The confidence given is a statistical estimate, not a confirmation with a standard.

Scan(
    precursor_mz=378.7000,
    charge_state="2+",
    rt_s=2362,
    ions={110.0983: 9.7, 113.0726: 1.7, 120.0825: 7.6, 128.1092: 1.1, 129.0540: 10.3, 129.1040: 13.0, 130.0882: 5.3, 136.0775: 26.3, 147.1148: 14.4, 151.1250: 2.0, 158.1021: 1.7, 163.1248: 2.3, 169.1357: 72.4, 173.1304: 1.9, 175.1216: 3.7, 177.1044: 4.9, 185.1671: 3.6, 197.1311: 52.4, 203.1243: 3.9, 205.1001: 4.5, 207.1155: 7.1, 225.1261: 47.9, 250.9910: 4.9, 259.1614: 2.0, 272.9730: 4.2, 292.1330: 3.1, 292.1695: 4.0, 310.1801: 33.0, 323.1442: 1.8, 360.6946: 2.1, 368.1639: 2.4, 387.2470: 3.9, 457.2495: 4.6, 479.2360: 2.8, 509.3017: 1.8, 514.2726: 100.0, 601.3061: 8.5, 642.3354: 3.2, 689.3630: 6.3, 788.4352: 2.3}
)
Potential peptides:
1. [Acetyl]-LSGFYK	weak, 50%
2. [Acetyl]-ISGFYK	weak, 50%
Measured neutral mass: 755.385 Da
Annotated peaks for the first candidate: y4 514.2726, b2-H2O 225.1261, y2 310.1801, imm Y 136.0775, y1 147.1148, y1-H2O 129.1040, y5 601.3061, imm F 120.0825, y1-NH3 130.0882, internal GF-CO 177.1044, y3 457.2495, internal GF 205.1001, y2-H2O 292.1695, internal SGF 292.1330, internal GFY 368.1639, a1 128.1092

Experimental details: Species: Homo sapiens. Digestion: trypsin. The peptide ions were fragmented by HCD.